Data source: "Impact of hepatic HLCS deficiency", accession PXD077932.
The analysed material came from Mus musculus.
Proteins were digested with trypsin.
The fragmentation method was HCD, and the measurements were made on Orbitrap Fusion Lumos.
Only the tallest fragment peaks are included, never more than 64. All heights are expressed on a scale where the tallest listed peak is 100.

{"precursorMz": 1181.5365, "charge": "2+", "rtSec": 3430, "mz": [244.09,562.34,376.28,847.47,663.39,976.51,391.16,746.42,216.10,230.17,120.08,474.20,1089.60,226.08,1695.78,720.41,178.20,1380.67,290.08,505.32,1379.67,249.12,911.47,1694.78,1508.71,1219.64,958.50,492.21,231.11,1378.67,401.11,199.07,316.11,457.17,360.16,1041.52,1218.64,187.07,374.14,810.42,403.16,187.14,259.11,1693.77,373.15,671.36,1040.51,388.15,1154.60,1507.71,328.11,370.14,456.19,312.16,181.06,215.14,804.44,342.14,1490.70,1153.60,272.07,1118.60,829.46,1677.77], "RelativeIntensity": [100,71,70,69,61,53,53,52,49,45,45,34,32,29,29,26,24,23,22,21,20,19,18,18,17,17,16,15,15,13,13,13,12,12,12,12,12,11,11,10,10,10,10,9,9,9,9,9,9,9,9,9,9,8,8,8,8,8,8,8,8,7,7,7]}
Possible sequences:
#1 NEFTLGEEC(+57.02)ELETM(+15.99)TGEK(+229.16) (99%)
Modified residues: carbamidomethylation on C9, oxidation on M14 and a TMT 6/10/11-plex tag on K18; Calculated monoisotopic mass: 2361.0555 Da; Mass error: +1.2 ppm; Matched intensity: 82%; Species: Mus musculus; Measured neutral mass: 2361.058 Da
Annotated peaks: 376.28 y(1) | 505.32 y(2) | 562.34 y(3) | 663.39 y(4) | 810.42 y(5) | 911.47 y(6) | 1040.51 y(7) | 1153.60 y(8) | 244.09 b(2) | 391.16 b(3) | 492.21 b(4) | 746.42 y(5)-64 | 847.47 y(6)-64 | 976.51 y(7)-64 | 1089.60 y(8)-64 | 1218.64 y(9)-64 | 1378.67 y(10)-64 | 1507.71 y(11)-64 | 1693.77 y(13)-64 | 226.08 b(2)-18 | 373.15 b(3)-18 | 374.14 b(3)-17 | 474.20 b(4)-18 | 216.10 a(2) | 187.07 internal GE | 187.14 internal TL-28 | 215.14 internal TL | 231.11 internal FT-18 | 249.12 internal FT | 272.07 internal EC(+57.02)-18 | 290.08 internal EC(+57.02) | 316.11 internal GEE | 403.16 internal C(+57.02)EL | 120.08 immonium F | 230.17 whole tag | 1041.52 y(7) isotope | 1154.60 y(8) isotope | 1219.64 y(9)-64 isotope | 1379.67 y(10)-64 isotope | 1380.67 y(10)-64 2nd isotope | 1694.78 y(13)-64 isotope | 1695.78 y(13)-64 2nd isotope